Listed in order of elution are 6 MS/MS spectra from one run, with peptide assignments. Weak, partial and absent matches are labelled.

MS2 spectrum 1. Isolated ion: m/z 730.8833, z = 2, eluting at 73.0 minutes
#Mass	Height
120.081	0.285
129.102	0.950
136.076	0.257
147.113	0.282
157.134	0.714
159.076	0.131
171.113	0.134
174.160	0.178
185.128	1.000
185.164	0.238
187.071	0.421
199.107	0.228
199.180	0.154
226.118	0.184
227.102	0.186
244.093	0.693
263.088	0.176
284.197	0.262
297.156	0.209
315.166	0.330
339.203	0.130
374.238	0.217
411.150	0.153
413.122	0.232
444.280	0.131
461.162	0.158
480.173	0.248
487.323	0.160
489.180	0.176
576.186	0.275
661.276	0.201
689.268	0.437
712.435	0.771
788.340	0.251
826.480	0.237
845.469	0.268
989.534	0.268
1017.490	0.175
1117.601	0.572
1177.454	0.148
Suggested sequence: GEGVGAYNPQLNLK with an M+1 precursor, probability 99%
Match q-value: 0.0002
Source protein: Dermatan-sulfate epimerase (DSE, Q9UL01)
Peak annotations: 129.102 y1-H2O+, 136.076 imm(Y), 147.113 y1+, 159.076 a2+, 187.071 b2+, 244.093 b3+, 339.203 PQL internal, 374.238 y3+, 487.323 y4+, 712.435 y6+, 826.480 y7+, 989.534 y8+, 1117.601 y10+

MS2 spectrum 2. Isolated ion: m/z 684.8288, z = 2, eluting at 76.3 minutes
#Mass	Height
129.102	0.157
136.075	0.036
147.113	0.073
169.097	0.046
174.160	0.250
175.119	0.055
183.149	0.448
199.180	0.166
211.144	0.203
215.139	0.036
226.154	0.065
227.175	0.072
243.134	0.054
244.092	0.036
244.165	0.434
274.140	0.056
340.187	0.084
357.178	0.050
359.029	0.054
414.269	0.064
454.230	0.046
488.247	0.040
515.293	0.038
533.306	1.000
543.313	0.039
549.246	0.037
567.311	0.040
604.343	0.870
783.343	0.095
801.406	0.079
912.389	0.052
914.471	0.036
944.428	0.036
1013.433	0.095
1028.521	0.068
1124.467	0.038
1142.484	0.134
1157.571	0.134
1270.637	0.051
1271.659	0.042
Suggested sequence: LLETESFQ[+0.9840]MNR, probability 45%; alternatively LLETESFQMN[+0.9840]R, probability 40%
Too few site-determining ions to place the modification firmly.
Source protein: Acetyl-CoA carboxylase 1 (ACACA, Q13085)
Peak annotations for the first candidate: 175.119 y1+, 199.180 a2+, 227.175 b2+, 549.246 y4+, 783.343 y6+, 912.389 y7+, 1013.433 y8+, 1124.467 y9-H2O+, 1142.484 y9+

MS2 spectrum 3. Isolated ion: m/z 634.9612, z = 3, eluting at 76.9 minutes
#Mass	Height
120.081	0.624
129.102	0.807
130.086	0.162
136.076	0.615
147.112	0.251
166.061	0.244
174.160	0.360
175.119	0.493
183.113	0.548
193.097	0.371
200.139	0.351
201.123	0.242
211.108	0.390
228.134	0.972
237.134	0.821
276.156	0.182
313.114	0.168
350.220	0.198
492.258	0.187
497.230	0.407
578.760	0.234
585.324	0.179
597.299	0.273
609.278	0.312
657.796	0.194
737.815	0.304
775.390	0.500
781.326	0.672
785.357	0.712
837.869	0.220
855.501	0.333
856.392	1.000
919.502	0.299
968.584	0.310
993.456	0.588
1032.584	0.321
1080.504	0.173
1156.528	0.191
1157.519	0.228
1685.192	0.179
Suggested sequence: LNLSC[+57.0215]GTYHAGMSFSTR with an M+1 precursor, probability 99%
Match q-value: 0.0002
Source protein: Bifunctional 3'-5' exonuclease/ATP-dependent helicase WRN (WRN, Q14191)
Peak annotations: 120.081 imm(F), 136.076 imm(Y), 175.119 y1+, 183.113 LS-H2O internal, 200.139 a2+, 201.123 LS internal, 211.108 b2-NH3+, 228.134 b2+, 492.258 y4-H2O+, 497.230 y9++, 578.760 y10++, 597.299 y5+, 657.796 y12++, 737.815 y13++, 781.326 y14++, 785.357 y7+, 837.869 y15++, 856.392 y8+, 993.456 y9+, 1156.528 y10+

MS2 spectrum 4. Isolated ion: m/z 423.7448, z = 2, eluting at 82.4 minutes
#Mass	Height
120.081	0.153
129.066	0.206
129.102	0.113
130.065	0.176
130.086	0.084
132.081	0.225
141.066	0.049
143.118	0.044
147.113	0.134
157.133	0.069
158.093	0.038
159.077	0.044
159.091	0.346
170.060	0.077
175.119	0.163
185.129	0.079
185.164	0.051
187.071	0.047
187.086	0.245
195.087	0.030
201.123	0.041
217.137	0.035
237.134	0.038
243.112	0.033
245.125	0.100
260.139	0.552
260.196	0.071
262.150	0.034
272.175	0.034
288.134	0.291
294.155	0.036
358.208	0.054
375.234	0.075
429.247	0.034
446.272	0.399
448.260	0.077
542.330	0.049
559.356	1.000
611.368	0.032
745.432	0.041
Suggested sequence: TWLALSR, probability 99%
Precursor mass error: -1.1 ppm
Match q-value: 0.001
Source protein: Sodium/potassium-transporting ATPase subunit alpha-1 (ATP1A1, P05023)
Peak annotations: 157.133 LA-CO internal, 158.093 y1-NH3+, 159.091 imm(W), 175.119 y1+, 185.129 LA internal, 201.123 LS internal, 245.125 y2-NH3+, 260.139 a2+, 262.150 y2+, 288.134 b2+, 358.208 y3-NH3+, 375.234 y3+, 429.247 y4-NH3+, 446.272 y4+, 542.330 y5-NH3+, 559.356 y5+, 745.432 y6+

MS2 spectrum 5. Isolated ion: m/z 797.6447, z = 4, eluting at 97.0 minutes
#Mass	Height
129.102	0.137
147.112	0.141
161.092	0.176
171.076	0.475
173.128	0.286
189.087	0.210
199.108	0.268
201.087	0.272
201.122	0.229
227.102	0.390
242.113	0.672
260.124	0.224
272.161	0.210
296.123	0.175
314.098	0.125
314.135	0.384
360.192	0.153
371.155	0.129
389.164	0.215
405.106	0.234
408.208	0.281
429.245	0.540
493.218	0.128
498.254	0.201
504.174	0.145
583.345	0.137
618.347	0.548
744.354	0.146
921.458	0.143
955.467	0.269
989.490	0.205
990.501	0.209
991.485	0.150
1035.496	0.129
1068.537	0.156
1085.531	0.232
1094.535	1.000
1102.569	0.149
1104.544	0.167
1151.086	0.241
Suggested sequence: TSAEPESLALPSNGHIFEHTLSSYPISSSK with an M+1 precursor, probability 90%
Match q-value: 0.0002
Source protein: Doublesex- and mab-3-related transcription factor 3 (DMRT3, Q9NQL9)
Peak annotations: 129.102 y1-H2O+, 147.112 y1+, 161.092 y3++, 171.076 b2-H2O+, 173.128 SL-CO internal, 189.087 b2+, 199.108 EP-CO internal, 201.087 AE internal, 201.122 SL internal, 227.102 EP internal, 242.113 b3-H2O+, 260.124 b3+, 272.161 SLA internal, 296.123 PES-H2O internal, 314.135 PES internal, 371.155 b4-H2O+, 389.164 b4+, 408.208 y4+, 498.254 PESLA internal, 618.347 y6+, 955.467 y9+, 1085.531 y20-H2O++, 1094.535 y20++, 1151.086 y21++

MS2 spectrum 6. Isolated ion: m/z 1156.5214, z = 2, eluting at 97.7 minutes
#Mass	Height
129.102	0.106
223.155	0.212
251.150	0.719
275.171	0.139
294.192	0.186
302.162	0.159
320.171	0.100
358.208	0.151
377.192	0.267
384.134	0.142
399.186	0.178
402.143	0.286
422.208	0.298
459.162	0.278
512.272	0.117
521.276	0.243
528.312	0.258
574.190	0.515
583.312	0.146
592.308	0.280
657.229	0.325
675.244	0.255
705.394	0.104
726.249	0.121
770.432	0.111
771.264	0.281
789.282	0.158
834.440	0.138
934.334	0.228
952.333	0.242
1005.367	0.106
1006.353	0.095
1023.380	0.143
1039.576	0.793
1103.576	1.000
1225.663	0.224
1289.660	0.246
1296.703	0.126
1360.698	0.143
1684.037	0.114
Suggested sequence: HLC[+47.9847]GDTNYAWPTAEIAVM[+15.9949]GAK, probability 90%
Precursor mass error: +1.4 ppm
Source protein: Propionyl-CoA carboxylase beta chain, mitochondrial (PCCB, P05166)
Peak annotations: 129.102 y1-H2O+, 223.155 a2+, 251.150 b2+, 275.171 y3+, 358.208 y4-CH4SO+, 384.134 b3-H2O+, 399.186 PTAE internal, 402.143 b3+, 422.208 y4+, 459.162 b4+, 512.272 PTAEI internal, 521.276 y5+, 528.312 y6-CH4SO+, 574.190 b5+, 583.312 PTAEIA internal, 592.308 y6+, 657.229 b6-H2O+, 675.244 b6+, 705.394 y7+, 771.264 b7-H2O+, 789.282 b7+, 834.440 y8+, 934.334 b8-H2O+, 952.333 b8+, 1005.367 b9-H2O+, 1006.353 b9-NH3+, 1023.380 b9+, 1039.576 y11-CH4SO+, 1103.576 y11+, 1225.663 y12-CH4SO+, 1289.660 y12+, 1360.698 y13+

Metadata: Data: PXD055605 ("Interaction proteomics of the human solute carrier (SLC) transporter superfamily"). The sample originates from Homo sapiens. Experimental condition: strain: HEK 293 Jump In T-REx; material: cells; genotype: overexpression of strep-HA-tagged SLC15A3; treatment: doxycycline induction; dose: 1 µg/mL doxycycline; time: 24 h induction; medium: high-glucose DMEM with 10% FBS; extract: StrepTactin affinity purification. Proteolysis: trypsin. Acquisition details: instrument Q Exactive, fragmentation HCD.